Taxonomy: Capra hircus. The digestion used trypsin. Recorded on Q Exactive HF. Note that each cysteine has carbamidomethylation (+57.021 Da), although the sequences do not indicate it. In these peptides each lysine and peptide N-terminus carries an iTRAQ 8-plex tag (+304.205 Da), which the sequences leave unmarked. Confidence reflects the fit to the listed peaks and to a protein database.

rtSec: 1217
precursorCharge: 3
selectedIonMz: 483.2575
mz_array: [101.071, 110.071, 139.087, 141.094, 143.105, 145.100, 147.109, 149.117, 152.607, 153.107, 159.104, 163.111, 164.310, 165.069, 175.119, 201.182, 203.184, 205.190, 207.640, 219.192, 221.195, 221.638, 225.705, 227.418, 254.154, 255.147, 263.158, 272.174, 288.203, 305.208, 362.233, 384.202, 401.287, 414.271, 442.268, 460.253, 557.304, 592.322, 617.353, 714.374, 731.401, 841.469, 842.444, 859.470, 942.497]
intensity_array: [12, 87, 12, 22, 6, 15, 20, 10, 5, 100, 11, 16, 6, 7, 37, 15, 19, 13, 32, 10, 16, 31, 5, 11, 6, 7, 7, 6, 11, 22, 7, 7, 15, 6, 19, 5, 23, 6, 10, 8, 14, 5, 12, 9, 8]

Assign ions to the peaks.
- y1 +R, 175.119
- y2 +I, 288.203
- y3 +I, 401.287
- y5 +SE, 617.353
- y6 +N, 731.401
- y7 +Q, 859.470
- b1 +H, 442.268
- b1++, 221.638
- y6-NH3, 714.374
- y7-H2O, 841.469
- y7-NH3, 842.444
- y8-CH4SO, 942.497
- a1, 414.271
- immonium Q, 101.071
- immonium H, 110.071

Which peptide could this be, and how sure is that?
* HM[+15.9949]QNSEIIR 0.99

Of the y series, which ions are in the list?
y1, y2, y3, y5, y6 and y7.